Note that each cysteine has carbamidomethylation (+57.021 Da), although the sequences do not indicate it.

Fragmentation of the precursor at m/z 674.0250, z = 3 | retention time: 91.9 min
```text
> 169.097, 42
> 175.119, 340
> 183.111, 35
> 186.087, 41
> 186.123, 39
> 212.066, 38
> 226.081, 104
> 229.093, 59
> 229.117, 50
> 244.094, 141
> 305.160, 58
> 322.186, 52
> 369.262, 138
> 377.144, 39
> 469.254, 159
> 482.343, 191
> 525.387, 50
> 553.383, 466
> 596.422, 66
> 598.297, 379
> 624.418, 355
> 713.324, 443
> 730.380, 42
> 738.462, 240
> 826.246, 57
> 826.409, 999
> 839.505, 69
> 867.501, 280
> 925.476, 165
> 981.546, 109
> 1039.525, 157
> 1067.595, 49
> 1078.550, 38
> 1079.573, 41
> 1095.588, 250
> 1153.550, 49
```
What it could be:
1. RLVLAANENNVLDEFFR, almost certain
Modifications: none; Explained intensity: 94%; Bonds covered: 14 of 16; Measured neutral mass: 2019.053 Da; Residues the ladder does not order: R1-V3
Explained peaks: 175.119 is y1 +R | 322.186 is y2 +F | 469.254 is y3 +F | 598.297 is y4 +E | 713.324 is y5 +D | 826.409 is y6 +L | 925.476 is y7 +V | 1039.525 is y8 +N | 1153.550 is y9 +N | 369.262 is b3 +RLV | 482.343 is b4 +L | 553.383 is b5 +A | 624.418 is b6 +A | 738.462 is b7 +N | 867.501 is b8 +E | 981.546 is b9 +N | 1095.588 is b10 +N | 305.160 is y2-NH3 | 525.387 is a5 | 596.422 is a6 | 839.505 is a8 | 1067.595 is a10 | 186.087 is int. AN | 226.081 is int. NE-H2O | 229.093 is int. NN | 229.117 is int. LD | 244.094 is int. NE

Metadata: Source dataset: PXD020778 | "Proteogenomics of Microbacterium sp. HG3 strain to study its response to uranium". Species: Microbacterium sp. Digested with trypsin. Tandem mass spectra were obtained on Q Exactive HF.